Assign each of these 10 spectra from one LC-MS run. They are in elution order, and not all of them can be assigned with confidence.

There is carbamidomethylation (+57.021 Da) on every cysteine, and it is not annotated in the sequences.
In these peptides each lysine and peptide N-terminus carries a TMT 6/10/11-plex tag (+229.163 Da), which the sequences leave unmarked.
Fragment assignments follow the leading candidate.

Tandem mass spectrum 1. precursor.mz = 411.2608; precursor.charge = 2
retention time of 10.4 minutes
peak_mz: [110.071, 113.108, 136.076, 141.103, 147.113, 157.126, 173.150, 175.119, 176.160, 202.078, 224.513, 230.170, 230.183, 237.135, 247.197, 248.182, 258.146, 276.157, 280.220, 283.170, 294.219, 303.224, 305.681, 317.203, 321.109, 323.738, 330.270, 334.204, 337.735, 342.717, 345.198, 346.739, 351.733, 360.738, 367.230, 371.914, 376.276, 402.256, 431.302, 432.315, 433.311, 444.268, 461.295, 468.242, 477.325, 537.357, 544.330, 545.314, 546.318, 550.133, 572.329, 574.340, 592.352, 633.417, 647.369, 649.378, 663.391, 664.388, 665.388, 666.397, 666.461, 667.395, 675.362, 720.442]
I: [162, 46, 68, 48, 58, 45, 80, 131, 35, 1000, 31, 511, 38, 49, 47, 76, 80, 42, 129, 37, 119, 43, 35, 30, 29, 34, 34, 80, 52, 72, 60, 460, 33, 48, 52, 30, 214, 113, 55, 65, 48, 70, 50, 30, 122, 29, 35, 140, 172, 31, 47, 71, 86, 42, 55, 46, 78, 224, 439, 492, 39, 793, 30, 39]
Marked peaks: -
Putative IDs: no peptide assigned

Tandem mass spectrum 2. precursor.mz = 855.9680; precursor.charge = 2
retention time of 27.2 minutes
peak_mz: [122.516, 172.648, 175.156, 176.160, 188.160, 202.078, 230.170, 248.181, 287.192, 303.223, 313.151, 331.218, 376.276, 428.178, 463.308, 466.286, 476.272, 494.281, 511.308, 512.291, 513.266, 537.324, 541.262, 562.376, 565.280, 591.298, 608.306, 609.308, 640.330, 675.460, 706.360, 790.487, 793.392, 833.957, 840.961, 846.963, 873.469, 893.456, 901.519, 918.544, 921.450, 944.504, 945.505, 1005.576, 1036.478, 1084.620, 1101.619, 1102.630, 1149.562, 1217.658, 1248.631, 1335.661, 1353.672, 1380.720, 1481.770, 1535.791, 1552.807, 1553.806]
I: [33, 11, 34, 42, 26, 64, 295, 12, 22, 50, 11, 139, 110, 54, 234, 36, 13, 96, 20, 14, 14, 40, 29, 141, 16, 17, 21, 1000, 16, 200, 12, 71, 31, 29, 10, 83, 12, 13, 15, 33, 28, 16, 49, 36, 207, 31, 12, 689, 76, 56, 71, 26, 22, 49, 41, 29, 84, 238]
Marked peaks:
230.170	intact tag
303.223	a1
313.151	int(PSQ)
331.218	b1
376.276	y1
428.178	int(DPSQ)
463.308	y2
466.286	a2
476.272	b2-H2O
494.281	b2
541.262	int(PSQDI)
562.376	y3
591.298	b3-H2O
609.308	b3
640.330	int(PSQDIV)
675.460	y4
706.360	b4
790.487	y5
793.392	b5
846.963	parent-H2O^2
893.456	a6
901.519	y6-NH3
918.544	y6
921.450	b6
1005.576	y7
1036.478	b7
1084.620	y8-H2O
1102.630	y8
1149.562	b8
1217.658	y9
1248.631	b9
1335.661	b10
1380.720	y10
Putative IDs:
1. TYDPSQDIVSK, high
PTMs: only the fixed ones; Chemical formula: C70[13C]8H125N15[15N]2O25; Theoretical neutral mass: 1709.9242 Da

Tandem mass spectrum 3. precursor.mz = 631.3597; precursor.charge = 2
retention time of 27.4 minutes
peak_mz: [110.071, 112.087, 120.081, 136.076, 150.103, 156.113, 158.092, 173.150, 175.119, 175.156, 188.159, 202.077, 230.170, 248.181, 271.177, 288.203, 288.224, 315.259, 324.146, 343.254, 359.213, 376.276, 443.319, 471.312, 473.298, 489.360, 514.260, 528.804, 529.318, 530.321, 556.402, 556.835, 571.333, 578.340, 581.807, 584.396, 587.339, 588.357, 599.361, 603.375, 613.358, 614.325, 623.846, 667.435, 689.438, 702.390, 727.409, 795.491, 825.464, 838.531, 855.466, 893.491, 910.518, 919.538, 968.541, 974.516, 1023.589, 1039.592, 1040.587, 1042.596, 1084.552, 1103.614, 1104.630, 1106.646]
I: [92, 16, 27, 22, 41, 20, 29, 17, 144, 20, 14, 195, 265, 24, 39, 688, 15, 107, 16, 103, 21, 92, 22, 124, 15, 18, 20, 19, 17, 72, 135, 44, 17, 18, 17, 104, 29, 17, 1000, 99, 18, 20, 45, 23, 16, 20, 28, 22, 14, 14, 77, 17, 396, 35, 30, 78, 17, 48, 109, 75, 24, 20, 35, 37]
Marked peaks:
112.087	Imm-R-NH3
158.092	y1-NH3
175.119	y1
230.170	intact tag
271.177	y2-NH3
288.203	y2
315.259	a1
343.254	b1
443.319	a2
471.312	b2
514.260	y4-NH3
556.402	a3
584.396	b3
599.361	parent-CH4SO^2
614.325	y5-CH4SO
667.435	b4-CH4SO
727.409	y6-CH4SO
795.491	b5-CH4SO
855.466	y7-CH4SO
910.518	b6-CH4SO
974.516	b6
Putative IDs:
1. IQIM[Oxidation]QDLR, medium

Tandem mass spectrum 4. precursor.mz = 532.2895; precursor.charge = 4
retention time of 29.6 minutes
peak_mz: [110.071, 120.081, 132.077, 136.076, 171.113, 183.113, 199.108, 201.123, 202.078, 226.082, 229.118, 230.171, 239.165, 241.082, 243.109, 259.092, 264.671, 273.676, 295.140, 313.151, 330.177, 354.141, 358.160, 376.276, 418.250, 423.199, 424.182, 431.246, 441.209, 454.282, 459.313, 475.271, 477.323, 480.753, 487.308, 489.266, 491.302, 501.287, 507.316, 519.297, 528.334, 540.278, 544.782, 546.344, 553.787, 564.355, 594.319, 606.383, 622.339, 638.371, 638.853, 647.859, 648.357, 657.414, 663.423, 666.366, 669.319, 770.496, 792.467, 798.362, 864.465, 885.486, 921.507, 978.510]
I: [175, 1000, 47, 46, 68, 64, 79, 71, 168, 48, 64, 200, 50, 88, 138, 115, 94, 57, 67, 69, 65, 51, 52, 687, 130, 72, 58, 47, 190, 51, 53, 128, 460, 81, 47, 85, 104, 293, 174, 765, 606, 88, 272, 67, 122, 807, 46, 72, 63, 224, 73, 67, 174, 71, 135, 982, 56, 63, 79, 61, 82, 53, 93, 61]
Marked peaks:
120.081	Imm-F
171.113	int(PT-CO)
199.108	int(PT)
201.123	int(VE-CO)
229.118	int(VE)
230.171	intact tag
239.165	y2^2
241.082	int(EE-H2O)
243.109	int(NQ)
259.092	int(EE)
273.676	y3-H2O^2
295.140	int(PTN-H2O)
313.151	int(PTN)
358.160	int(VEE)
376.276	y1
418.250	b2
441.209	int(PTNQ)
459.313	y2-H2O
477.323	y2
491.302	a3
501.287	b3-H2O
519.297	b3
540.278	int(PTNQV)
546.344	y3-H2O
564.355	y3
638.371	a4
648.357	b4-H2O
663.423	y4
666.366	b4
669.319	int(PTNQVE)
792.467	y5
864.465	b6
921.507	y6
978.510	b7
Putative IDs:
1. STTFPTNQVEEVSTK, high
PTMs: only the fixed ones; Chemical formula: C87[13C]8H154N20[15N]2O32; Theoretical neutral mass: 2125.1309 Da

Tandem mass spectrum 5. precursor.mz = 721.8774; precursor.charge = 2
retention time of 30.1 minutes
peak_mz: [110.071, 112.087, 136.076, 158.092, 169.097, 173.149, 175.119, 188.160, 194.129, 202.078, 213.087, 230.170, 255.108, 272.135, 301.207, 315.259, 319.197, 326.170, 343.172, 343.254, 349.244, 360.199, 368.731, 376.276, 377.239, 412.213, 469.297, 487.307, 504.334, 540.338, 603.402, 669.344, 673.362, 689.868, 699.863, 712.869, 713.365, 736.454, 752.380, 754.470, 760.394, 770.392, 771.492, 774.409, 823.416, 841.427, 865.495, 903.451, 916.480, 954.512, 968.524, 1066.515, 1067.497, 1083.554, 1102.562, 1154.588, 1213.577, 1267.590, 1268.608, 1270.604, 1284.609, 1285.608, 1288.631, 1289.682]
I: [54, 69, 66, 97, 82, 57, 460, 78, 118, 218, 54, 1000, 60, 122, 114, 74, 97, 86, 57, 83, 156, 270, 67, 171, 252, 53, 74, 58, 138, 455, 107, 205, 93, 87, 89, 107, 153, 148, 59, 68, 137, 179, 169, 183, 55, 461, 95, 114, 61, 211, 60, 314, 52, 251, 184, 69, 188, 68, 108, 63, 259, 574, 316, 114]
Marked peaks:
112.087	Imm-R-NH3
136.076	Imm-Y
158.092	y1-NH3
175.119	y1
230.170	intact tag
272.135	y2-NH3
343.172	y3-NH3
349.244	a1
360.199	y3
377.239	b1
669.344	b3
673.362	y6
712.869	parent-H2O^2
713.365	parent-NH3^2
752.380	b4-H2O
770.392	b4
774.409	y7
823.416	b5-H2O
841.427	b5
903.451	y8
954.512	b6
1066.515	y9
1083.554	b7
1154.588	b8
Putative IDs:
1. FYETALEANR, high
PTMs: only the fixed ones; Chemical formula: C62[13C]4H100N15[15N]O20; Theoretical neutral mass: 1441.7404 Da

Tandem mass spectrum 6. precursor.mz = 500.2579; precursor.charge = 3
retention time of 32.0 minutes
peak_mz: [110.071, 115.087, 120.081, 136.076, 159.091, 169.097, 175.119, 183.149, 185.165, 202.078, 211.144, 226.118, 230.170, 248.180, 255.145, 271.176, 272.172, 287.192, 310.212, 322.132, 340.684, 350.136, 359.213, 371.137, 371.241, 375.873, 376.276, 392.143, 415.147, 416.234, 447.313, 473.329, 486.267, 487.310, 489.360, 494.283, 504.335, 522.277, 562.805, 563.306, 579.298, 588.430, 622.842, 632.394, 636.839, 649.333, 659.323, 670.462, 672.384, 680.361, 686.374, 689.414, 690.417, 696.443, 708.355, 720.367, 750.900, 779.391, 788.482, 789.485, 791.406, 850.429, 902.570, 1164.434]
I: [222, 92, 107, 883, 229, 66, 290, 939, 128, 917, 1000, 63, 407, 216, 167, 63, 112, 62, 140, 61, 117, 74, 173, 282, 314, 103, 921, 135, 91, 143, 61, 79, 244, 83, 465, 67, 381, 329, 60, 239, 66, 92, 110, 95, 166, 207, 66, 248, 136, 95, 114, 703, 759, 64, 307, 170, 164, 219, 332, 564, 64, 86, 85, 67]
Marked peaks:
136.076	Imm-Y
159.091	Imm-W
175.119	y1
230.170	intact tag
255.145	y2-NH3
272.172	y2
350.136	int(AYD)
359.213	b1
371.241	y3
486.267	y4
494.283	a2
522.277	b2
649.333	y5
680.361	a3
708.355	b3
720.367	y6
779.391	b4
791.406	y7
850.429	b5
Putative IDs:
1. EYWAAYDVPR, high
PTMs: only the fixed ones; Chemical formula: C68[13C]4H100N15[15N]O19; Theoretical neutral mass: 1497.7455 Da

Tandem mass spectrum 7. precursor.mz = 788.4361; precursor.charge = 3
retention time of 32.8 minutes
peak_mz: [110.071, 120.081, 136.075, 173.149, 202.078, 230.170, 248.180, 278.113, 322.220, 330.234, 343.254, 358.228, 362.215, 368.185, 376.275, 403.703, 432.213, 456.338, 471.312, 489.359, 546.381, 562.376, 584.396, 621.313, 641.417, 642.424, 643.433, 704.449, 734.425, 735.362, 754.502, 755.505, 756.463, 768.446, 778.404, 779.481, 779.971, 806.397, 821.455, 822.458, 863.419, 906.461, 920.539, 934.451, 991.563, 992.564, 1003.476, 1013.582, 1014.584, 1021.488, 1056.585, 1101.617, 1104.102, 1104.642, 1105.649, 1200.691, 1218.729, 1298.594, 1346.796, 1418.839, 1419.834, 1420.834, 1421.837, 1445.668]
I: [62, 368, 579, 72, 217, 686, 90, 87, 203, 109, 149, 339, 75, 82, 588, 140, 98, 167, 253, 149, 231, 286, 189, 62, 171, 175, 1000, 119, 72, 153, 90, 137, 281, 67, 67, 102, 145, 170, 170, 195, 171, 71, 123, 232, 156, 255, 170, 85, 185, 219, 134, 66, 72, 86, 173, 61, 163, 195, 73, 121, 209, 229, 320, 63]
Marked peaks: -
Putative IDs: unknown

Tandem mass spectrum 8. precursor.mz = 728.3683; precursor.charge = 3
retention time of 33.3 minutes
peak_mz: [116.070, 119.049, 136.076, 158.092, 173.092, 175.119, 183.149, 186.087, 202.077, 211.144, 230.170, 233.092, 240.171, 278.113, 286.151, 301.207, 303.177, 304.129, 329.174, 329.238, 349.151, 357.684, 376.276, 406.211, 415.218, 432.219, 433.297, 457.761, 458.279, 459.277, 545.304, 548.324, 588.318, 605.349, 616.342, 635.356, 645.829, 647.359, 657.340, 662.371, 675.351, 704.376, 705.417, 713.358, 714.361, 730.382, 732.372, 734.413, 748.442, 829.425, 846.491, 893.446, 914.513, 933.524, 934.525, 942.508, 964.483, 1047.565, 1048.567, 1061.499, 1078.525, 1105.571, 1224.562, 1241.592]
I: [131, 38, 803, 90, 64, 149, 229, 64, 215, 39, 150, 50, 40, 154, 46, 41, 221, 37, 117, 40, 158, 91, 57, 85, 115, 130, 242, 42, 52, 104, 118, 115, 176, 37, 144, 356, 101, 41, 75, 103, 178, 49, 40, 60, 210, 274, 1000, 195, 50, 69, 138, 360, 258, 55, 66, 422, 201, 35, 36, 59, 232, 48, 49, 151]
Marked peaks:
136.076	Imm-Y
158.092	y1-NH3
175.119	y1
183.149	int(PI-CO)
186.087	int(NA)
211.144	int(PI)
230.170	intact tag
278.113	int(YN)
286.151	y2-NH3
301.207	b1
303.177	y2
349.151	int(YNA)
432.219	y3
459.277	b3
545.304	y4
588.318	b4
616.342	y5
647.359	a5
657.340	b5-H2O
675.351	b5
704.376	a6
713.358	y6-NH3
714.361	b6-H2O
730.382	y6
732.372	b6
829.425	b7
893.446	y7
914.513	a8
942.508	b8
964.483	y8
1061.499	y9-NH3
1078.525	y9
1105.571	b9
1224.562	y10-NH3
1241.592	y10
Putative IDs:
1. AGTESGPIYNAYNAIEQR, high
PTMs: only the fixed ones; Chemical formula: C92[13C]4H148N25[15N]O32; Theoretical neutral mass: 2182.0858 Da

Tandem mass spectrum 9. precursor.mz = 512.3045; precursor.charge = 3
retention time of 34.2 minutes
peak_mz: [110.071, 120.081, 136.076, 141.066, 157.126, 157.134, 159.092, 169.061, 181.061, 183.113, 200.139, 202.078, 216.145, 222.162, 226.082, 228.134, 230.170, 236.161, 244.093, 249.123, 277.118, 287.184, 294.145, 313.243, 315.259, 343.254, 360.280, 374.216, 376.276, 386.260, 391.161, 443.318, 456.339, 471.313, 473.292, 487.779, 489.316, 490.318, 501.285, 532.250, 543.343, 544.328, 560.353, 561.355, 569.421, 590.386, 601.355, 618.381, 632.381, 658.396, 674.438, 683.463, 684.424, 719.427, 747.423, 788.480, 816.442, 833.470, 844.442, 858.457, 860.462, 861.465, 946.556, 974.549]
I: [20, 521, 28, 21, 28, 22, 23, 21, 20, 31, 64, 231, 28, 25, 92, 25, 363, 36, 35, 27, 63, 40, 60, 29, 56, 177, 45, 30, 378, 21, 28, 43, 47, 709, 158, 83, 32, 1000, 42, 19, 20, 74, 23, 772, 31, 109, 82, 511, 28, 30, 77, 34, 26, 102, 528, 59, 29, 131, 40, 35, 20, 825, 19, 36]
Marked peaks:
120.081	Imm-F
200.139	int(NL-CO)
226.082	int(EN-H2O)
228.134	int(NL)
230.170	intact tag
244.093	int(EN)
249.123	int(FE-CO)
277.118	int(FE)
315.259	a1
343.254	b1
376.276	y1
391.161	int(FEN)
443.318	a2
471.313	b2
473.292	y2-NH3
490.318	y2
543.343	y3-H2O
544.328	y3-NH3
561.355	y3
590.386	a3
601.355	b3-NH3
618.381	b3
674.438	y4
719.427	a4
747.423	b4
788.480	y5
833.470	a5
844.442	b5-NH3
861.465	b5
946.556	a6
974.549	b6
Putative IDs:
1. LQFENLANK, high
PTMs: only the fixed ones; Chemical formula: C64[13C]8H117N15[15N]2O19; Theoretical neutral mass: 1533.8921 Da

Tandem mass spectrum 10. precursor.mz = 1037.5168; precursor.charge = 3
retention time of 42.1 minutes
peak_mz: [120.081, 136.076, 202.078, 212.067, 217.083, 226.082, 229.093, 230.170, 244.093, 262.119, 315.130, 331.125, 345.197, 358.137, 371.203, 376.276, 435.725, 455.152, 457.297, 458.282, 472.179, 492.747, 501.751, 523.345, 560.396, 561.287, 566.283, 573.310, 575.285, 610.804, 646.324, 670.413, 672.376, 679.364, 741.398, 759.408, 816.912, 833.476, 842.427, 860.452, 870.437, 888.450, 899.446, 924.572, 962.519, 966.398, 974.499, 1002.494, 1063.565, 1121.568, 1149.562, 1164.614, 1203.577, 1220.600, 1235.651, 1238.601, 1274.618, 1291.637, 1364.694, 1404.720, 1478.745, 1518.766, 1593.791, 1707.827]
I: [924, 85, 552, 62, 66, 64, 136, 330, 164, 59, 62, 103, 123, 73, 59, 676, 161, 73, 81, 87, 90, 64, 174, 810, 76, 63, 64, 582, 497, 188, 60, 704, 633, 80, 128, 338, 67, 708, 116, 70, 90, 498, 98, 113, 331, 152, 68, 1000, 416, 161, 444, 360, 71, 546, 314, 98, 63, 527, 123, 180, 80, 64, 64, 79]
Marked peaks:
120.081	Imm-F
136.076	Imm-Y
217.083	int(SE)
226.082	int(EN-H2O)
229.093	int(NN)
230.170	intact tag
244.093	int(EN)
262.119	int(NF)
315.130	int(NEA)
331.125	int(SEN)
345.197	b1
358.137	int(NNE)
376.276	y1
458.282	b2
472.179	int(NNNE)
523.345	y2
573.310	b3
670.413	y3
672.376	b4
741.398	b5-H2O
759.408	b5
833.476	y4
860.452	a6
870.437	b6-H2O
888.450	b6
962.519	y5
974.499	a7
1002.494	b7
1063.565	y6
1121.568	a8
1149.562	b8
1164.614	y7
1203.577	b9-NH3
1220.600	b9
1235.651	y8
1274.618	b10-NH3
1291.637	b10
1364.694	y9
1404.720	b11
1478.745	y10
1518.766	b12
Putative IDs:
1. DIDVSENFAALNNNEATTEYFFK, high
PTMs: only the fixed ones; Chemical formula: C134[13C]8H210N30[15N]2O46; Theoretical neutral mass: 3109.5286 Da

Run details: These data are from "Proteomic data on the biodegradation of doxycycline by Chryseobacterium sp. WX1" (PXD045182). Biological source: Chryseobacterium sp. P567. Cells lysed in 8 M urea/1% SDS with sonication, BCA quantified, reduced, alkylated, digested; peptides TMT-labelled, pooled, fractionated by high-pH C18 UPLC; fractions analysed on Orbitrap Exploris 480. Sample conditions: strain: WX1; material: cells; time: 24 h; medium: doxycycline degradation medium. Digestion of the proteins employed trypsin. Fragmentation: HCD; instrument: Orbitrap Exploris 480.